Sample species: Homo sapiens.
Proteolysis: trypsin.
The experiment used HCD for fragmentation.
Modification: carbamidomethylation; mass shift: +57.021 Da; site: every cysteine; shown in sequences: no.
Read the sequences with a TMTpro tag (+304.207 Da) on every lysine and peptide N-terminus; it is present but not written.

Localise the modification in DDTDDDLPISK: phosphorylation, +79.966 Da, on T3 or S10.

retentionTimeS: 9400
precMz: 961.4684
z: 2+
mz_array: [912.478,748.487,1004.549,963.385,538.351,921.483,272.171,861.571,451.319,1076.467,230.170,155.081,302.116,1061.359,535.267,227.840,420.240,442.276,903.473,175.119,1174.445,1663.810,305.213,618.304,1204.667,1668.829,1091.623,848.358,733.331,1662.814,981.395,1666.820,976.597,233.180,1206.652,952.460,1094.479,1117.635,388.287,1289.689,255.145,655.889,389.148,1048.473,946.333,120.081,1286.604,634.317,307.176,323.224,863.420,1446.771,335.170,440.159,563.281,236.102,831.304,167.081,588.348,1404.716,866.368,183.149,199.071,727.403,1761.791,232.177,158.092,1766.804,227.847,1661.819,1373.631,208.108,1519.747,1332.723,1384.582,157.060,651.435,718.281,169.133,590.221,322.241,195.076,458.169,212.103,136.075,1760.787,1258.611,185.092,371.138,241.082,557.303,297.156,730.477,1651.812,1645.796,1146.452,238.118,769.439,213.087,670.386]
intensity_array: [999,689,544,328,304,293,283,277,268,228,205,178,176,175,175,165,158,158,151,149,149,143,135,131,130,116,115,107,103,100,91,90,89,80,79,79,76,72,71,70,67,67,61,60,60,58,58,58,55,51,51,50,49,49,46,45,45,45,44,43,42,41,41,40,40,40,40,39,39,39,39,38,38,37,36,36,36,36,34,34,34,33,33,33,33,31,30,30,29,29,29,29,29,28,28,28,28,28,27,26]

The modification resides on T3; written in full, DDT[+79.9663]DDDLPISK. T3 accounts for y2 at 538.351, y4 at 748.487 and y5 at 861.571, which S10 cannot do.

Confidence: very strong
Ion assignments: 305.213 is tag ion, 420.240 is b1, 451.319 is y1, 535.267 is b2, 538.351 is y2, 618.304 is b3-H3PO4, 651.435 is y3, 730.477 is y4-H2O, 733.331 is b4-H3PO4, 748.487 is y4, 831.304 is b4, 848.358 is b5-H3PO4, 861.571 is y5, 912.478 is p-H3PO4(2+), 946.333 is b5, 952.460 is p-H2O(2+), 963.385 is b6-H3PO4, 976.597 is y6, 1061.359 is b6, 1076.467 is b7-H3PO4, 1091.623 is y7, 1146.452 is a7, 1174.445 is b7, 1206.652 is y8, 1286.604 is b9-H3PO4, 1289.689 is y9-H3PO4, 1373.631 is b10-H3PO4, 1384.582 is b9, 1404.716 is y10-H3PO4